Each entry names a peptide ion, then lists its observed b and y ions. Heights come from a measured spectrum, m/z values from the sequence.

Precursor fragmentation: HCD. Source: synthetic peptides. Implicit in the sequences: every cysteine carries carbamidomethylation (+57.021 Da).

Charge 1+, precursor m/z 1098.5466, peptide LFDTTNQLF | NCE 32
	166.086/40 y1
	261.160/68 b2
	279.170/10 y2
	376.187/100 b3
	407.229/9 y3
	477.234/69 b4
	578.282/24 b5
	692.325/49 b6
	820.384/69 b7
	933.468/13 b8

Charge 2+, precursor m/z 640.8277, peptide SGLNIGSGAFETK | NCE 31
	145.061/3 b2
	147.113/13 y1
	248.160/14 y2
	258.145/22 b3
	372.188/35 b4
	377.203/6 y3
	485.272/19 b5
	524.271/8 y4
	542.293/2 b6
	595.309/2 y5
	629.325/2 b7
	652.330/13 y6
	739.362/15 y7
	796.384/100 y8
	1023.511/18 y10

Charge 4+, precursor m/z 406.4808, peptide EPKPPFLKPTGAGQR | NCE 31
	175.119/19 y1
	180.603/2 y3^2
	216.122/3 y4^2
	303.178/11 y2
	343.683/17 y7^2
	355.198/2 b3
	360.199/78 y3
	407.730/14 y8^2
	423.575/2 y12^3
	431.236/13 y4
	464.272/2 y9^2
	488.258/18 y5
	537.806/4 y10^2
	586.333/4 y11^2
	589.305/11 y6
	634.859/5 y12^2
	686.358/100 y7
	809.456/2 b7
	814.453/5 y8
	927.537/1 y9

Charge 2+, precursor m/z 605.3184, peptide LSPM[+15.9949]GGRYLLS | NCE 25
	106.050/1 y1
	201.123/2 b2
	219.134/2 y2
	332.218/1 y3
	439.713/1 b8^2
	445.212/1 b4
	456.734/1 y8^2
	495.281/1 y4
	496.255/6 b9^2
	502.233/1 b5
	505.260/100 y9^2
	548.776/4 y10^2
	552.797/4 b10^2
	651.382/1 y5
	708.404/1 y6
	715.356/1 b7
	765.425/3 y7
	878.419/1 b8
	912.461/1 y8
	991.503/2 b9
	1009.514/4 y9
	1096.546/1 y10
	1104.587/1 b10

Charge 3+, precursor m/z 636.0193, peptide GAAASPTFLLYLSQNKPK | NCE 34
	129.066/86 b2
	136.074/48 imm. Y
	147.113/20 y1
	200.103/100 b3
	244.166/73 y2
	271.140/18 b4
	351.201/4 y6^2
	358.172/14 b5
	372.261/22 y3
	486.303/16 y4
	489.274/5 y8^2
	545.816/6 y9^2
	556.273/5 b7
	602.358/8 y10^2
	614.362/14 y5
	675.893/15 y11^2
	701.394/85 y6
	726.417/10 y12^2
	774.943/48 y13^2
	814.478/49 y7
	818.459/24 y14^2
	853.977/9 y15^2
	889.496/4 y16^2
	977.541/95 y8
	1090.625/67 y9
	1203.710/33 y10
	1350.778/13 y11
	1451.826/7 y12

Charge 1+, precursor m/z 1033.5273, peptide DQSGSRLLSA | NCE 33
	177.087/1 y2
	244.093/6 b2
	331.125/3 b3
	388.146/2 b4
	475.178/3 b5
	559.356/3 y5
	631.279/16 b6
	646.388/1 y6
	703.410/3 y7
	744.363/3 b7
	790.442/3 y8
	857.448/3 b8
	918.500/100 y9
	944.480/7 b9

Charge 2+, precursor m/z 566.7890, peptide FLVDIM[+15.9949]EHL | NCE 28
	132.102/1 y1
	261.160/56 b2
	269.161/8 y2
	329.665/1 y5^2
	360.228/3 b3
	398.203/4 y3
	436.713/6 y7^2
	475.255/3 b4
	493.255/2 y8^2
	545.239/9 y4
	588.339/1 b5
	658.323/15 y5
	773.350/48 y6
	872.418/100 y7
	985.502/10 y8

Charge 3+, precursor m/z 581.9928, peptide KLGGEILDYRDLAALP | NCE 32
	116.071/100 y1
	229.155/6 y2
	242.186/3 b2
	243.140/1 b5^2
	299.208/1 b3
	356.224/1 b7^2
	356.229/1 b4
	413.737/1 b8^2
	485.272/3 b5
	573.319/1 b10^2
	573.811/1 y10^2
	598.356/3 b6
	599.340/11 y6
	630.353/1 y11^2
	630.833/6 b11^2
	687.375/7 b12^2
	711.440/2 b7
	722.893/23 b13^2
	723.385/16 y13^2
	758.412/57 b14^2
	814.954/14 b15^2
	826.467/13 b8
	1033.531/1 y9
	1388.742/1 y12

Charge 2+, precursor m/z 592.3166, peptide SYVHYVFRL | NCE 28
	132.102/9 y1
	251.103/34 b2
	288.203/5 y2
	350.171/5 b3
	417.735/100 y6^2
	435.271/9 y3
	467.269/38 y7^2
	487.230/20 b4
	526.769/29 b8^2
	534.340/27 y4
	548.801/7 y8^2
	650.293/8 b5
	697.403/83 y5
	749.362/8 b6
	834.462/74 y6
	933.531/22 y7

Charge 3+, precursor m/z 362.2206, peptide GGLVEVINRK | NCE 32
	115.050/19 b2
	147.113/26 y1
	209.132/1 y3^2
	228.134/15 b3
	265.674/13 y4^2
	303.214/7 y2
	315.208/22 y5^2
	327.203/2 b4
	379.730/18 y6^2
	417.257/65 y3
	429.264/25 y7^2
	456.245/1 b5
	514.317/8 y9^2
	530.341/95 y4
	629.409/100 y5
	758.452/68 y6
	857.520/5 y7